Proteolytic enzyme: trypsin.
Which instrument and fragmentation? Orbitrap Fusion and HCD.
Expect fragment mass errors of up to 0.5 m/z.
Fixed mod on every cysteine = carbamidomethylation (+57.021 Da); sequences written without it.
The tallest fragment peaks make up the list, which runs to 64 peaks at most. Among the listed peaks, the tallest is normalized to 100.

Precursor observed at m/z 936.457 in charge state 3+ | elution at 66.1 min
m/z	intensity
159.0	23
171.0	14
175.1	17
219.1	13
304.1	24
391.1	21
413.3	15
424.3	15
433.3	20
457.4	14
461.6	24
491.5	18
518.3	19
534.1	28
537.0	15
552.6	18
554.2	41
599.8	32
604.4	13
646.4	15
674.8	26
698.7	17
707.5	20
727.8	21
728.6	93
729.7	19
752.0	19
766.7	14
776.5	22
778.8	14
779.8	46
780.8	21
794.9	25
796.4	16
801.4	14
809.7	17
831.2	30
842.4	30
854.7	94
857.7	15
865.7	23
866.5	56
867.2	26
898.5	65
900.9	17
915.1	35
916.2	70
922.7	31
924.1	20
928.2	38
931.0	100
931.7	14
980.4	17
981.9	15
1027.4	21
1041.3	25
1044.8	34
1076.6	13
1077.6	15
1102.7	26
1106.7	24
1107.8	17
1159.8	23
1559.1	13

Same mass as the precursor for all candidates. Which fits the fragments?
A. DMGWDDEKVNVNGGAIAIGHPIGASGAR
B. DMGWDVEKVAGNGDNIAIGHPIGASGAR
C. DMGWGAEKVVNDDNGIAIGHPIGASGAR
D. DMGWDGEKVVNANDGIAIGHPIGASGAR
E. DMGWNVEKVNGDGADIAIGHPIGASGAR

Which one? A, DMGWDDEKVNVNGGAIAIGHPIGASGAR. Matches (b and y ions) = 19 for A, 13 for B, 14 for C, 13 for D and 15 for E.

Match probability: 99%
Identified fragments: {"854.7": "y26(3+)", "728.6": "y8", "916.2": "y20(2+)", "898.5": "y27(3+)", "866.5": "y19(2+)", "554.2": "y12(2+)", "1044.8": "y22(2+)", "922.7": "y10", "674.8": "y15(2+)", "794.9": "b15(2+)", "1106.7": "y12", "461.6": "y5", "865.7": "y9", "1159.8": "y24(2+)", "159.0": "imm. W", "518.3": "y6", "729.7": "y8 M+1", "809.7": "y18(2+)", "1107.8": "y12 M+1", "980.4": "y21(2+)", "175.1": "y1", "857.7": "y19-H2O(2+)", "1076.6": "b9"}